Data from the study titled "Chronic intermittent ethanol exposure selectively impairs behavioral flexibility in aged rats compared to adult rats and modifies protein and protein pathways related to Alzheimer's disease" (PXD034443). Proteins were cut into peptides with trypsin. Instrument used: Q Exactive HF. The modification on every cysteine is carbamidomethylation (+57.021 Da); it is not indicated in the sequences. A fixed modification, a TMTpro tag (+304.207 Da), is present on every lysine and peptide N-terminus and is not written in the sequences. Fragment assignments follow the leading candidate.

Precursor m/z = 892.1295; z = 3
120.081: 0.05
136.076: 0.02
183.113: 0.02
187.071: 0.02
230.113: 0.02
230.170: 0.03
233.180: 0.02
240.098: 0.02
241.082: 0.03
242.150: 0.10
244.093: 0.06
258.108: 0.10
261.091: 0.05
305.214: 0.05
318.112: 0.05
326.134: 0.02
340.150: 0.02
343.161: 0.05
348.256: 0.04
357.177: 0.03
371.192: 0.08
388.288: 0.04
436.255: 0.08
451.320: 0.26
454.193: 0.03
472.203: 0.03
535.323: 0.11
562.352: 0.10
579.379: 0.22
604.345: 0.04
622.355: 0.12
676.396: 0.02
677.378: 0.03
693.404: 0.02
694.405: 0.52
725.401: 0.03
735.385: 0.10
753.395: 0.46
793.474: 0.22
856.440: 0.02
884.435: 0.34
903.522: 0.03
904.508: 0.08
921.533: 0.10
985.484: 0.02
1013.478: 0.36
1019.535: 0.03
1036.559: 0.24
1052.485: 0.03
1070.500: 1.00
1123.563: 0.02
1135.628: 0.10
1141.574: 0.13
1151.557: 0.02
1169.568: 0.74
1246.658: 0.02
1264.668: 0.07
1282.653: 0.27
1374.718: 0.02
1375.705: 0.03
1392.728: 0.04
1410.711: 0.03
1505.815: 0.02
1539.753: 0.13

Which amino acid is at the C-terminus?
Lysine [K].

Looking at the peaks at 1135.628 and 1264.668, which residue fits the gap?
It works out to 129.040, which fits glutamate (E) (residue mass 129.043).

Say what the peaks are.
451.320 y1 +K | 579.379 y2 +Q | 694.405 y3 +D | 793.474 y4 +V | 921.533 y5 +Q | 1036.559 y6 +D | 1135.628 y7 +V | 1264.668 y8 +E | 1392.728 y9 +Q | 1505.815 y10 +I | 436.255 b1 +M | 535.323 b2 +V | 622.355 b3 +S | 753.395 b4 +M | 884.435 b5 +M | 1013.478 b6 +E | 1070.500 b7 +G | 1169.568 b8 +V | 1282.653 b9 +I | 1410.711 b10 +Q | 1539.753 b11 +E | 562.352 y2-NH3 | 676.396 y3-H2O | 677.378 y3-NH3 | 903.522 y5-H2O | 904.508 y5-NH3 | 1019.535 y6-NH3 | 1246.658 y8-H2O | 1374.718 y9-H2O | 1375.705 y9-NH3 | 604.345 b3-H2O | 735.385 b4-H2O | 1052.485 b7-H2O | 1151.557 b8-H2O | 725.401 a4 | 856.440 a5 | 985.484 a6 | 1141.574 a8 | 187.071 int(EG) | 230.113 int(QE-CO) | 240.098 int(QE-H2O) | 242.150 int(IQ) | 244.093 int(DQ) | 258.108 int(QE) | 261.091 int(ME) | 318.112 int(MEG) | 343.161 int(VDQ) | 357.177 int(QEV) | 371.192 int(IQE) | 472.203 int(QEVD) | 305.214 whole tag

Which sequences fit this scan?
MVSMMEGVIQEVDQVDQK
Est. probability: 99%
Also possible: nothing close

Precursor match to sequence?
From the calculated m/z, 892.1297, an error of -0.2 ppm follows.

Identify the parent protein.
Afadin (Afdn, O35889), residues 670 to 687.